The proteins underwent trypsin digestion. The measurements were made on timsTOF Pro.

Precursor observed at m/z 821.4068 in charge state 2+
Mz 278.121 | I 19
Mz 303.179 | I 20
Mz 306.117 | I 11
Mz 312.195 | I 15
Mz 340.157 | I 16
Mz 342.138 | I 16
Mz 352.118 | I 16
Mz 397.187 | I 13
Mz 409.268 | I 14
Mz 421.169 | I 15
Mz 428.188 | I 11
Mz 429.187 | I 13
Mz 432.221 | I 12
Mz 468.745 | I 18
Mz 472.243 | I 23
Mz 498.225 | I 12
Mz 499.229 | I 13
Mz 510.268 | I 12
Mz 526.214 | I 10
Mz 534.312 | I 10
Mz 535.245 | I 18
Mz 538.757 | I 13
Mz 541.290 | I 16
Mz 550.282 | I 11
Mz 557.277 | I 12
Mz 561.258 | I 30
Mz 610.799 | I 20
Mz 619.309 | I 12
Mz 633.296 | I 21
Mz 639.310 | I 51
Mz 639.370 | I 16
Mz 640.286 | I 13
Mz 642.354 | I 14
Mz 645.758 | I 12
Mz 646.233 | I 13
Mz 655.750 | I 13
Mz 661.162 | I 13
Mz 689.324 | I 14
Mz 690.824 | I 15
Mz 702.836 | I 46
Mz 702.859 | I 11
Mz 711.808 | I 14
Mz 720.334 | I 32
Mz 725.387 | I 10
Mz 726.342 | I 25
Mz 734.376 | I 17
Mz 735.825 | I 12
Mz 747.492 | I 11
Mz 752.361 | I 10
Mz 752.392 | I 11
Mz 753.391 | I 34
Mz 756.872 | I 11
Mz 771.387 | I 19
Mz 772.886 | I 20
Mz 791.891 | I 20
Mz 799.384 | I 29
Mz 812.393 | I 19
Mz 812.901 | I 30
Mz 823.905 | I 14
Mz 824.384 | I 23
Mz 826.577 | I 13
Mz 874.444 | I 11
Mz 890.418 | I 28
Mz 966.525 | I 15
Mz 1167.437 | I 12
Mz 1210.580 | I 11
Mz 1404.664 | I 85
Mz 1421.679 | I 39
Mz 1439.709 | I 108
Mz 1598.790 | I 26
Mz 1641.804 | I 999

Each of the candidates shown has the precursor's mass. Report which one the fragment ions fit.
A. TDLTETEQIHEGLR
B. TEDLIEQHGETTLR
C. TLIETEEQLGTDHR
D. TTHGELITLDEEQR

The answer is D.

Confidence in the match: high
Identified fragments: y2 at 303.179, y3 at 432.221, y4 at 561.258, y7 at 890.418, y12 at 1439.709, b3 at 340.157, b4 at 397.187, b6 at 639.310, b7 at 752.392, b9 at 966.525, b10(2+) at 541.290, b11 at 1210.580, y9-NH3(2+) at 550.282, y12-H2O at 1421.679, b7-H2O at 734.376, precursor-H2O(2+) at 812.393, precursor-NH3(2+) at 812.901, precursor at 1641.804